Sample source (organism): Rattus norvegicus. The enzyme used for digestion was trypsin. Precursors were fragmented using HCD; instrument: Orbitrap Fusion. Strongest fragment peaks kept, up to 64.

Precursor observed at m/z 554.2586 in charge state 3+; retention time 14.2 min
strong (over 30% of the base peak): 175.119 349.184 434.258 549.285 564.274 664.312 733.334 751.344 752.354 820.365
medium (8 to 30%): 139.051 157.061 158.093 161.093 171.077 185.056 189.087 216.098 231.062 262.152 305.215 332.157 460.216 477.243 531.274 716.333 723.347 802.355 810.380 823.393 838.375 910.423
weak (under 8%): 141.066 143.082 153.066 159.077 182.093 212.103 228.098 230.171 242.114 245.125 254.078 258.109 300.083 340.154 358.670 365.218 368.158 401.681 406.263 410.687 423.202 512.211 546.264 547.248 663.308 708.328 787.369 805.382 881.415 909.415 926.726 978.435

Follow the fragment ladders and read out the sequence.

The 3+ precursor at m/z 554.2586 corresponds to a neutral mass of 1659.754 Da.

Take water plus a proton (19.018) as the start and read the y series from the C-terminus:
y1 175.119: +156.101 = R
y2 262.152: +87.033 = S
y3 349.184: +87.032 = S
y4 477.243: +128.059 = Q
y5 564.274: +87.031 = S
y7 752.354: +188.080 = a gap that may be G + M, or S + T (this step gives no order)
y8 823.393: +71.039 = A
y9 910.423: +87.030 = S
The last y ion falls 750.34 short of MH+, which corresponds to an unassigned stretch

b series, N-terminal residue first, counted from a proton (1.007):
b1 434.258: +433.251 = E with the terminal +304.21
b2 549.285: +115.027 = D
b3 664.312: +115.027 = D
b4 751.344: +87.032 = S
b5 838.375: +87.031 = S
b6 909.415: +71.040 = A

Sequence with mass gaps: [TMTpro]-EDDSSA[gap 188.080]SQSSR.

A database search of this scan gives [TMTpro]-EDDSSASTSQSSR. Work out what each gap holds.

ST accounts for the 188.080 gap (calc. 188.080).
The peptide's calculated mass is 1659.751 Da.

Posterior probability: 99%
Identified fragments:
  664.312 b(3)
  752.354 y(7)
  549.285 b(2)
  820.365 b(5)-H2O
  564.274 y(5)
  434.258 b(1)
  751.344 b(4)
  733.334 b(4)-H2O
  175.119 y(1)
  349.184 y(3)
  477.243 y(4)
  823.393 y(8)
  838.375 b(5)
  216.098 internal SQ
  531.274 b(2)-H2O
  171.077 internal ST-H2O
  158.093 y(1)-NH3
  189.087 internal ST
  332.157 y(3)-NH3
  305.215 cleaved tag
  810.380 a(5)
  262.152 y(2)
  460.216 y(4)-NH3
  231.062 internal DD
  161.093 internal ST-CO
  910.423 y(9)
  723.347 a(4)
  245.125 y(2)-NH3
  159.077 internal SA
  406.263 a(1)
  805.382 y(8)-H2O
  141.066 internal SA-H2O
  547.248 y(5)-NH3
  978.435 b(7)-H2O
  546.264 y(5)-H2O
  881.415 a(6)
  909.415 b(6)